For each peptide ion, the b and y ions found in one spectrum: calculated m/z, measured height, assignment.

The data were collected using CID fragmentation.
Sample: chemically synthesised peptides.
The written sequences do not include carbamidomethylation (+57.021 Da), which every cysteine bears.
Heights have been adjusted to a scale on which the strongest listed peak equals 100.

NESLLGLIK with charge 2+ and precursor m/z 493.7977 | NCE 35
    743.503/100 <y7>
    244.093/30 <b2>
    543.386/19 <y5>
    430.302/17 <y4>
    656.471/15 <y6>
    215.655/10 <y4^2>
    272.197/7 <y5^2>
    260.197/6 <y2>
    331.125/6 <b3>
    840.483/6 <b8>
    557.293/5 <b5>
    727.398/4 <b7>
    444.209/3 <b4>
    373.281/2 <y3>
    436.776/2 <y8^2>
    872.545/2 <y8>
    147.113/1 <y1>

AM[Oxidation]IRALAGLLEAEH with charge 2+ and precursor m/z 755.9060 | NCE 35
    1355.735/100 <b13>
    913.529/35 <b9>
    1155.655/35 <b11>
    1226.693/32 <b12>
    1026.613/29 <b10>
    1292.732/29 <y12>
    356.156/20 <y3>
    598.283/19 <y5>
    485.199/13 <y4>
    672.386/13 <b6>
    768.389/12 <y7>
    839.426/12 <y8>
    578.331/11 <b11^2>
    646.870/11 <y12^2>
    743.423/11 <b7>
    711.367/10 <y6>
    285.119/7 <y2>
    513.810/7 <b10^2>
    800.445/7 <b8>
    457.268/6 <b9^2>
    952.510/5 <y9>
    1023.547/5 <y10>
    488.265/4 <b4>
    613.850/4 <b12^2>
    678.371/4 <b13^2>
    559.302/3 <b5>
    590.328/3 <y11^2>
    720.387/3 <y13^2>
    1179.648/1 <y11>

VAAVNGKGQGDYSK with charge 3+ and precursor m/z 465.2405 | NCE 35
    612.304/100 <y12^2>
    527.252/16 <y10^2>
    647.823/16 <y13^2>
    576.786/11 <y11^2>
    171.113/7 <b2>
    242.150/4 <b3>
    341.218/2 <b4>